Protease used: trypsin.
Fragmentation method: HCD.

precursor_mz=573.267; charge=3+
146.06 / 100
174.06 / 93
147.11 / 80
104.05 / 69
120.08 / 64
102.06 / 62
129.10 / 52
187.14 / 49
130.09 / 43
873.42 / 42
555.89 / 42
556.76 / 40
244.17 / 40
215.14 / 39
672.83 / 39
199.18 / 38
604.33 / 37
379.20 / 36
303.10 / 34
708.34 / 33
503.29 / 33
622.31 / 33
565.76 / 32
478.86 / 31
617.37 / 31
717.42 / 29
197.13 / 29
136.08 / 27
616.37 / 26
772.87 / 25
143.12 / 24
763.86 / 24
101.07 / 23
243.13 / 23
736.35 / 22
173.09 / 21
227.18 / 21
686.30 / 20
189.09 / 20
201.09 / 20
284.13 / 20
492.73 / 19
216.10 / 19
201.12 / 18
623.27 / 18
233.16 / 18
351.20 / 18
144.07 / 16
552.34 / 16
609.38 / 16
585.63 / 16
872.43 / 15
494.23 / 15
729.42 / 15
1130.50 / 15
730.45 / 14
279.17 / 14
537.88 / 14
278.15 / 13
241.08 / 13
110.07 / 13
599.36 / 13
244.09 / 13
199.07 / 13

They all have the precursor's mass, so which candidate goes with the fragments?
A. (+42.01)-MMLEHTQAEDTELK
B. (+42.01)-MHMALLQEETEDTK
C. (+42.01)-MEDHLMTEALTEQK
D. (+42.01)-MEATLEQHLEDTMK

D; (+42.01)-MEATLEQHLEDTMK. For the b and y ions, the match counts are 3 for A, 3 for B, 5 for C and 14 for D.

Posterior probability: 99%
Fragment ions: imm Q = 101.07; imm E = 102.06; imm M = 104.05; imm H = 110.07; y1-H2O = 129.10; y1-NH3 = 130.09; a1 = 146.06; y1 = 147.11; int. AT = 173.09; b1 = 174.06; int. TL-CO = 187.14; int. TL-H2O = 197.13; int. EA = 201.09; int. TL = 215.14; int. LE = 243.13; y2 = 278.15; b2 = 303.10; y3 = 379.20; y8-NH3++ = 492.73; y4 = 494.23; y9-H2O++ = 556.76; y9++ = 565.76; y10++ = 622.31; y5 = 623.27; y11++ = 672.83; y12++ = 708.34; y6 = 736.35; y13-H2O++ = 763.86; y13++ = 772.87; y7 = 873.42